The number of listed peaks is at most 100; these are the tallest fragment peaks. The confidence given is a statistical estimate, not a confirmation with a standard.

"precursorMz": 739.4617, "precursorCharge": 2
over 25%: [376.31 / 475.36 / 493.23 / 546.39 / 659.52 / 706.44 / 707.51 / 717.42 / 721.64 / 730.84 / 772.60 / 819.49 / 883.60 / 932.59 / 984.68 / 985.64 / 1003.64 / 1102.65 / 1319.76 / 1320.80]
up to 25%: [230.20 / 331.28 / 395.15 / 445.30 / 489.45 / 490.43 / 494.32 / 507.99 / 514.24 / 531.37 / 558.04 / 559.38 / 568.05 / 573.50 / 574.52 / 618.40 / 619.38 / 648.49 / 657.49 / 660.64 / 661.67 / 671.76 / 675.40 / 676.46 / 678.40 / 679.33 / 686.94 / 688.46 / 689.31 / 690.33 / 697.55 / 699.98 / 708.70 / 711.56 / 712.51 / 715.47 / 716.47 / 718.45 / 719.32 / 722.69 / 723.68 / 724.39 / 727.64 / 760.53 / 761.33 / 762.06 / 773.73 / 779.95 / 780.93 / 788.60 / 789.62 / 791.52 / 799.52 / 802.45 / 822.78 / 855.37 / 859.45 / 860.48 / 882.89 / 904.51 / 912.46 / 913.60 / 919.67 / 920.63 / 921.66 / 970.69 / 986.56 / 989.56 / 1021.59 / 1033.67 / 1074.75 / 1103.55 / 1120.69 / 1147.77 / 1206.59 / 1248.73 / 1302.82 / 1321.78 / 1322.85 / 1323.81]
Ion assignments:
376.31 y1
475.36 y2
546.39 y3
659.52 y4
772.60 y5
919.67 y6
1033.67 y7
1147.77 y8
331.28 b1
445.30 b2
559.38 b3
706.44 b4
819.49 b5
932.59 b6
1003.64 b7
1102.65 b8
688.46 b4-H2O
802.45 b5-NH3
985.64 b7-H2O
531.37 a3
678.40 a4
791.52 a5
730.84 prec-H2O++
660.64 y4 M+1
773.73 y5 M+1
920.63 y6 M+1
1103.55 b8 M+1
Best hit: (+229.16)-TNNFIIAVK(+229.16)
How sure: firm, 99%
Elemental formula: C63[13C]8H118N14[15N]2O17; Theoretical neutral mass: 1476.9070 Da; Cleavages seen: 8 of 8; Observed mass: 1476.909 Da; Residues the ladder does not order: none

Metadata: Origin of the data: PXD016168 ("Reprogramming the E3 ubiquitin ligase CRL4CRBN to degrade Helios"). The sample was prepared from Homo sapiens. The sample: run type: fraction series; strain: Jurkat; material: cells; health: T-cell acute lymphoblastic leukemia cell line; time: 4 hours; tmt channels: vehicle (DMSO) x3, ALV1 1 µM, ALV2 1 µM; fraction: 7. The digest was prepared with trypsin. MS instrument: Orbitrap Fusion Lumos | fragmentation: CID. Fragment m/z values are accurate only to about 0.5.